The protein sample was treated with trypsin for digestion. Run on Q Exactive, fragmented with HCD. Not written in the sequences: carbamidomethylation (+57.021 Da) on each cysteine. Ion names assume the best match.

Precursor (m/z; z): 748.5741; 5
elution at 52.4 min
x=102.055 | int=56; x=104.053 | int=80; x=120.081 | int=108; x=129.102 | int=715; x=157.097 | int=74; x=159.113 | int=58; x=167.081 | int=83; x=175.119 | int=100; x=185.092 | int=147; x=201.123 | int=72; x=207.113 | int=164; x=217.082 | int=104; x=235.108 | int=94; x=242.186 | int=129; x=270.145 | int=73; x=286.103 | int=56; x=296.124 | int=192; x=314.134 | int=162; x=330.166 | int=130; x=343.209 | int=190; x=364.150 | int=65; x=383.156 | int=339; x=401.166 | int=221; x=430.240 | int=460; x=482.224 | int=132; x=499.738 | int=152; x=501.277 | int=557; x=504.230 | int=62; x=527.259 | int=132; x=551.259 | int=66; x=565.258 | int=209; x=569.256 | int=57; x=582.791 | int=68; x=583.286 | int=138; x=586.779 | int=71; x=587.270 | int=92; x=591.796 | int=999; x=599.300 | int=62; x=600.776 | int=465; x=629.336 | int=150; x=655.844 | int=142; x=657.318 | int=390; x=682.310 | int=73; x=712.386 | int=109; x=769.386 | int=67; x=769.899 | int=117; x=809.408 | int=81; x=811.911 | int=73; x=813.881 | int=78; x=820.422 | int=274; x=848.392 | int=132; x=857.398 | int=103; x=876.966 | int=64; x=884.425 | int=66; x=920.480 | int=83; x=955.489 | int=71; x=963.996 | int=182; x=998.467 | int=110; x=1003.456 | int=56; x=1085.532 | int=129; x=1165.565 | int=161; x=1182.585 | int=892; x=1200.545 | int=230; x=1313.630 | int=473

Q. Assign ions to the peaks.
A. y(1) +R 175.119; y(3) +PA 343.209; y(4) +S 430.240; y(5) +A 501.277; y(6) +Q 629.336; y(11) 1085.532; y(12) +P 1182.585; y(12)^2 591.796; y(13)^2 +K 655.844; y(14)^2 +L 712.386; y(15)^2 +D 769.899; y(16)^2 +T 820.422; y(17)^2 +L 876.966; y(18)^2 +S 920.480; y(19)^2 +S 963.996; y(24)^3 809.408; b(7) 884.425; b(8) +N 998.467; b(8)^2 499.738; b(9)^2 +M 565.258; b(10) +A 1200.545; b(10)^2 600.776; b(11) +L 1313.630; b(11)^2 657.318; b(14)^2 +PSE 813.881; b(15)^2 +S 857.398; y(4)-NH3^2 207.113; y(12)-NH3 1165.565; y(12)-H2O^2 582.791; y(12)-NH3^2 583.286; y(16)-NH3^2 811.911; y(19)-NH3^2 955.489; b(15)-H2O^2 848.392; PS-CO internal 157.097; PS-H2O internal 167.081; PS internal 185.092; SL internal 201.123; SE internal 217.082; LK internal 242.186; PSE-H2O internal 296.124; PSE internal 314.134; LTD internal 330.166; PSES internal 401.166; PSESVS internal 587.270; imm(E) 102.055; imm(M) 104.053; imm(F) 120.081

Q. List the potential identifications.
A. KHNLFEDNMALPSESVSSLTDLKPPTGSNQASPAR
Confidence in the match: secure, 99%

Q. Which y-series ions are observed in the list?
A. y1, y3, y4, y5, y6, y11, y12, y13, y14, y15, y16, y17, y18, y19 and y24.

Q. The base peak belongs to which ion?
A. That's y(12)^2 at m/z 591.796, in other words the last 12 residues (PPTGSNQASPAR), charge 2+.

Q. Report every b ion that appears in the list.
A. b7, b8, b9, b10, b11, b14 and b15.